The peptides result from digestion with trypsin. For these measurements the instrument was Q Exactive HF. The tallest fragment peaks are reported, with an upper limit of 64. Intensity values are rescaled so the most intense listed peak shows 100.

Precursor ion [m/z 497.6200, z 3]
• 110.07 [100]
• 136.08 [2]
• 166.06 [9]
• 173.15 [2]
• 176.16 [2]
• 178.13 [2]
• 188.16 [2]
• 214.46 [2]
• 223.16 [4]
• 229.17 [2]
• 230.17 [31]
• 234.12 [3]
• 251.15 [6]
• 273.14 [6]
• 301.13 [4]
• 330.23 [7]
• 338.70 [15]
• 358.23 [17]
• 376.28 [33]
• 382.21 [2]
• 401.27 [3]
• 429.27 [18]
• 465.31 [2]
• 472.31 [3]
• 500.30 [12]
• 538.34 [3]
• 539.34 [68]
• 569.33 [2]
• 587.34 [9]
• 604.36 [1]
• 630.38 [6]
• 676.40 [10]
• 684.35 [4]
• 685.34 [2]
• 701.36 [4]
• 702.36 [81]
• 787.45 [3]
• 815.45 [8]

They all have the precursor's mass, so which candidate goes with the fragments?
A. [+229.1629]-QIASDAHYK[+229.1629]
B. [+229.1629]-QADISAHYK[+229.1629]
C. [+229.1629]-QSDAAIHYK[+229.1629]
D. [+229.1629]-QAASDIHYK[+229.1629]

Option: D; peptide: [+229.1629]-QAASDIHYK[+229.1629]. The b and y ions that match come to 6 for A, 7 for B, 7 for C and 10 for D.

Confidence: high
Ions assigned:
376.28 y1
539.34 y2
676.40 y3
338.70 y3++
358.23 b1
429.27 b2
500.30 b3
587.34 b4
702.36 b5
815.45 b6
569.33 b4-H2O
684.35 b5-H2O
685.34 b5-NH3
330.23 a1
401.27 a2
472.31 a3
787.45 a6
223.16 internal IH-CO
251.15 internal IH
273.14 internal HY-CO
301.13 internal HY
110.07 H immonium
136.08 Y immonium
230.17 cleaved tag